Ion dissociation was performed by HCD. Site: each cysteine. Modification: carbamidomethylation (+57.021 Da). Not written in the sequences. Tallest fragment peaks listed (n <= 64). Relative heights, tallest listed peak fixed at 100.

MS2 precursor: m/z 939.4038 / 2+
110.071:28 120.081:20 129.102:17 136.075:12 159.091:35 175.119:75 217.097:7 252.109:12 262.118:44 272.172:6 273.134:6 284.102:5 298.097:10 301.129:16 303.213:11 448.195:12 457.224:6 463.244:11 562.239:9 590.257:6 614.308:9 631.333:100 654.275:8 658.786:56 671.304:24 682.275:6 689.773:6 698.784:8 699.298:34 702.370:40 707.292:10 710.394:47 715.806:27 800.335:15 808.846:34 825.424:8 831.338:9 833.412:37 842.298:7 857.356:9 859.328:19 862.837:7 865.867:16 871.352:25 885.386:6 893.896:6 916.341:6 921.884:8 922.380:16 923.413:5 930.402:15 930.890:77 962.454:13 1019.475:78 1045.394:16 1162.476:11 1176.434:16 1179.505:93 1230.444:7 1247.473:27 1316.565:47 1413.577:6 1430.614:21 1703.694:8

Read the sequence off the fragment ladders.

With a charge of 2+, the precursor at m/z 939.4038 amounts to 1876.793 Da as a neutral molecule.

In the y series, reading runs from the C-terminus and begins at water plus a proton (19.018):
y1 175.119: +156.101 = R
y2 303.213: +128.094 = K
y3 463.244: +160.031 = C(+57.02)
y5 631.333: +168.089 = a mass that would fit A + P
y6 702.370: +71.037 = A
y7 833.412: +131.042 = M
y8 962.454: +129.042 = E
y9 1019.475: +57.021 = G
y10 1179.505: +160.030 = C(+57.02)
y11 1316.565: +137.060 = H
y12 1430.614: +114.049 = N
Going from the last y ion to the whole peptide (MH+): 447.19 = a gap, left open

b series, N-terminal end first, starting from the mass of a proton (1.007):
b2 262.118: +261.111 = a mass that would fit F + N
b3 448.195: +186.077 = W
b4 562.239: +114.044 = N
b5 699.298: +137.059 = H
b6 859.328: +160.030 = C(+57.02)
b ion 1045.394: +186.066 = a mass that would fit W, or A + D, or E + G
b ion 1176.434: +131.040 = M
b ion 1247.473: +71.039 = A
b ion 1703.694: +456.221 = a gap, left open
The gap from the last b ion to the whole peptide (MH+, less water) is 156.10, which corresponds to R

Reading, N- to C-terminus: (261.111 Da)WNHCGEMA(168.089 Da)CKR (unresolved stretches are given as masses).

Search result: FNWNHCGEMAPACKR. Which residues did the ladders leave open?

The gap of 261.111 is FN, calculated 261.111.
The gap of 168.089 is PA, calculated 168.090.
Whole peptide: calculated 1876.792 Da, measured 1876.793.

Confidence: 99%
Labelled peaks:
175.119,y1
303.213,y2
463.244,y3
631.333,y5
702.370,y6
833.412,y7
962.454,y8
1019.475,y9
1179.505,y10
590.257,y10++
1316.565,y11
658.786,y11++
1430.614,y12
715.806,y12++
808.846,y13++
865.867,y14++
262.118,b2
448.195,b3
562.239,b4
699.298,b5
859.328,b6
1045.394,b8
1176.434,b9
1247.473,b10
1703.694,b14
614.308,y5-NH3
1162.476,y10-NH3
1413.577,y12-NH3
707.292,y12-NH3++
800.335,y13-NH3++
857.356,y14-NH3++
682.275,b5-NH3
842.298,b6-NH3
1230.444,b10-NH3
671.304,a5
831.338,a6
930.402,parent-H2O++
930.890,parent-NH3++
252.109,int NH
273.134,int NW-CO
298.097,int HC
301.129,int NW
457.224,int PACK
110.071,Imm-H
120.081,Imm-F
159.091,Imm-W